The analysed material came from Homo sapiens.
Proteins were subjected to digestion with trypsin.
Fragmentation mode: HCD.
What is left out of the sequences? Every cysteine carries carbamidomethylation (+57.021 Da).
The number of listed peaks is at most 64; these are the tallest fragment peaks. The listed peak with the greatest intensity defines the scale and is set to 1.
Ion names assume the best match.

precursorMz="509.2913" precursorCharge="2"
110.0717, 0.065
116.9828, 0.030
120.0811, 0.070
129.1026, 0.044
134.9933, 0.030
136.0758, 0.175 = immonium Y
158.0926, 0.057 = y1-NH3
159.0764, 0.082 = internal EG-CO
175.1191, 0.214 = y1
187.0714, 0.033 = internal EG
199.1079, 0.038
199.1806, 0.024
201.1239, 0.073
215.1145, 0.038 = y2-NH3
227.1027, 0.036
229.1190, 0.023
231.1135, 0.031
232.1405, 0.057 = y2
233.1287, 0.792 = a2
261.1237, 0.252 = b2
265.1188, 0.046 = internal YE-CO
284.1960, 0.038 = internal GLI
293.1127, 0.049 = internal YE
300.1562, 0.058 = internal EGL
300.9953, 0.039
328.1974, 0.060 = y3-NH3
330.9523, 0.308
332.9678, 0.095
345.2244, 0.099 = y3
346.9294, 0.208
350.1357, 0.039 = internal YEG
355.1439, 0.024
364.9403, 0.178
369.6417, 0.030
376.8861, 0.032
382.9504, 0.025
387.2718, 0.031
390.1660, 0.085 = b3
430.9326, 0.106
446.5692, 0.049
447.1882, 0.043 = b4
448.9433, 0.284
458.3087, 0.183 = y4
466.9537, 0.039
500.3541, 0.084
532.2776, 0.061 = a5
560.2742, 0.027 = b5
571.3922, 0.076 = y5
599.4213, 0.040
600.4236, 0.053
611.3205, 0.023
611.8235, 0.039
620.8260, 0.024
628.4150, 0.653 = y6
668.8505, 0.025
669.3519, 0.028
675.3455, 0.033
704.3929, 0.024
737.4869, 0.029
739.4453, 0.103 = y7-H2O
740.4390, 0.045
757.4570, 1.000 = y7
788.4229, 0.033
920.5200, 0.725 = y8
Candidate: PYEGLILGR 99%
Mods: none; Share of listed intensity explained: 68%; Protein match: N(6)-adenine-specific methyltransferase METTL4 (METTL4, Q8N3J2); Position in protein: 376-384; Taxon: Homo sapiens; Precursor neutral mass: 1016.568 Da; Residues the ladder does not order: none